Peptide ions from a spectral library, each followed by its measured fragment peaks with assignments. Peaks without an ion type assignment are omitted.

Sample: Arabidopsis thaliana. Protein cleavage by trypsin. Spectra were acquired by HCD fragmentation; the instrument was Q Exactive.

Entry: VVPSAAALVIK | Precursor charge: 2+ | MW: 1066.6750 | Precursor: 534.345
mass/charge;Rel. Int.;annotation
129.102;31;y1-H2O
130.086;13;y1-NH3
147.112;30;y1
157.098;42;int PS-CO
167.081;11;int PS-H2O
171.149;100;a2
185.092;29;int PS
199.145;13;b2
260.197;10;y2
301.151;7;int SAAA
327.167;12;int PSAA
327.203;7;int AAAL
355.236;7;int AALV
359.267;11;y3
398.204;27;int PSAAA
426.271;9;y9-H2O++
435.277;78;y9++
511.288;38;int PSAAAL
543.390;9;y5
614.427;13;y6
685.463;65;y7
772.494;76;y8
869.548;36;y9
Confidence in the match: very strong

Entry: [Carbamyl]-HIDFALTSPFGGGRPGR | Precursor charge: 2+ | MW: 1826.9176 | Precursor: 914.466
mass/charge;Rel. Int.;annotation
120.080;6;imm(F)
153.077;13;a1
175.119;12;y1
181.072;40;b1
294.156;12;b2
329.192;38;y3
409.181;10;b3
627.290;14;b5
710.377;100;y14++
824.431;10;y16++
883.449;25;y9-NH3
900.482;25;y9
905.953;52;p-NH3++
Confidence in the match: strong

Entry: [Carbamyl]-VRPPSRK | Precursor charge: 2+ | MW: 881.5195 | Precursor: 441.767
mass/charge;Rel. Int.;annotation
129.103;27;y1-H2O
130.087;8;y1-NH3
143.081;14;b1
147.113;6;y1
271.188;16;a2
282.156;5;b2-NH3
292.680;22;y5++
299.183;57;b2
362.219;4;y6-NH3++
368.715;33;b6++
432.762;12;p-H2O++
433.255;69;p-NH3++
438.247;13;int RPPS
470.275;4;y4-NH3
487.298;13;y4
567.325;18;y5-NH3
580.316;6;b5
584.353;100;y5
723.428;7;y6-NH3
Confidence in the match: strong

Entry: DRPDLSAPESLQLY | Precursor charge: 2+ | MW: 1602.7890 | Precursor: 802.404
mass/charge;Rel. Int.;annotation
136.075;18;imm(Y)
182.081;18;y1
242.150;11;int LQ
296.124;24;int PES-H2O
314.134;13;int PES
484.212;12;b4
666.314;13;b6-H2O
755.370;100;b7
981.465;15;b9
1050.475;13;b10-H2O
1068.490;17;b10
1181.587;19;b11
1309.635;16;b12
Confidence in the match: very strong